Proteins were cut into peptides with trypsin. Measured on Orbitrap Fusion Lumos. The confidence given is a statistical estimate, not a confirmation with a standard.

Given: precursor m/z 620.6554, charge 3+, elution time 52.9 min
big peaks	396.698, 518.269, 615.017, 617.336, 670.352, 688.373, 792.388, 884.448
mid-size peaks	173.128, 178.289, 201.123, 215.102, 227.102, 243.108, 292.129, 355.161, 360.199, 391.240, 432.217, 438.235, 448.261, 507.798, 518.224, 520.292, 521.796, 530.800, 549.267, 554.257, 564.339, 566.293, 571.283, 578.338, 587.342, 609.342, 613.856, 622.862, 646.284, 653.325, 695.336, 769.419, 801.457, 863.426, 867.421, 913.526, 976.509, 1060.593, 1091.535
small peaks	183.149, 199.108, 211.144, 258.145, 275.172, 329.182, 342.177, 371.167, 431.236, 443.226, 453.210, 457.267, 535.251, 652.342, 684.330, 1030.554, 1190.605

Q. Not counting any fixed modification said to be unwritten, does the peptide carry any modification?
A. No, none to report.

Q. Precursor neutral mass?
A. 1858.944 Da = 3 × (m/z − 1.00728).

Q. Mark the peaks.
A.
- 173.128: a2
- 199.108: internal-PE-CO
- 201.123: b2
- 215.102: internal-VD
- 227.102: internal-PE
- 243.108: internal-QN
- 258.145: y2-NH3
- 275.172: y2
- 292.129: internal-QY
- 329.182: b3
- 342.177: internal-NQV
- 355.161: internal-PEQ
- 371.167: internal-QNQ
- 396.698: y6++
- 432.217: y7++
- 438.235: y3
- 443.226: b4
- 518.224: internal-PEQY
- 549.267: y4-NH3
- 554.257: b5-NH3
- 566.293: y4
- 571.283: b5
- 646.284: internal-PEQYQ
- 652.342: b6-H2O
- 653.325: b6-NH3
- 670.352: b6
- 695.336: y5
- 769.419: b7
- 792.388: y6
- 863.426: y7
- 867.421: b8-NH3
- 884.448: b8
- 976.509: y8
- 1091.535: y9
- 1190.605: y10

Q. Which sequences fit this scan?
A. SLQNQVVDIAPEQYQK - near certain, 99%

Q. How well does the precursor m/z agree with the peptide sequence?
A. The m/z calculates to 620.6548, so the error is +1.0 ppm.

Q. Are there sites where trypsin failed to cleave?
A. None present.

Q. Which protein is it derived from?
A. Protein YhjJ (yhjJ, P37648), residues 404 to 419.

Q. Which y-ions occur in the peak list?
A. y2, y3, y4, y5, y6, y7, y8, y9 and y10.